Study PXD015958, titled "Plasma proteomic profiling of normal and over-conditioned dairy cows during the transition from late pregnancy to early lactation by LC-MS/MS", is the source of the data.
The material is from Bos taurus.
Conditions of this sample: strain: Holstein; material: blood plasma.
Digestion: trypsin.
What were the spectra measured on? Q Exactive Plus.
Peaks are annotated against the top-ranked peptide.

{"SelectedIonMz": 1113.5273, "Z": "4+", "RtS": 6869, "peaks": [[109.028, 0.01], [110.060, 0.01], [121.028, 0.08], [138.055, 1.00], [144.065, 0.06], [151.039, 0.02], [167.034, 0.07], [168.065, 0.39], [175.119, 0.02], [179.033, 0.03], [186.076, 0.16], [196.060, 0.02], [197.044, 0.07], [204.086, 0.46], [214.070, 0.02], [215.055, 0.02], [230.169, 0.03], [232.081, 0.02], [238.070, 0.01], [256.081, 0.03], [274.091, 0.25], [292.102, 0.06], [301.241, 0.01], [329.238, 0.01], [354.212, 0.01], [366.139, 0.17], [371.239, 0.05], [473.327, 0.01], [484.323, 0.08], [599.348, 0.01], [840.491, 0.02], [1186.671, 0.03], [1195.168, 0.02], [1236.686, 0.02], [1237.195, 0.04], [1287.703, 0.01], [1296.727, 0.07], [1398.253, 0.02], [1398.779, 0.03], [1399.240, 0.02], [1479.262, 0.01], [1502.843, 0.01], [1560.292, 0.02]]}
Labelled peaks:
ox HexNAc fragment: 138.06
ox HexNAc fragment: 144.07
ox HexNAc-2H2O: 168.07
y1: 175.12
ox HexNAc-H2O: 186.08
ox HexNAc: 204.09
intact tag: 230.17
a1: 301.24
b1: 329.24
y3-NH3: 354.21
ox HexHexNAc: 366.14
y3: 371.24
y4: 484.32
y5: 599.35
y7: 840.49
Y0++: 1195.17
Y1++: 1296.73
Y2++: 1398.25
y13: 1502.84
Peptide: [TMT6plex]-VTNETLTLTFTVLQDIPVR carrying about 2061 Da of N-glycan of unsettled composition, taking the precursor as the M+1 isotope peak (fairly high)
Neutral mass: 4450.080 Da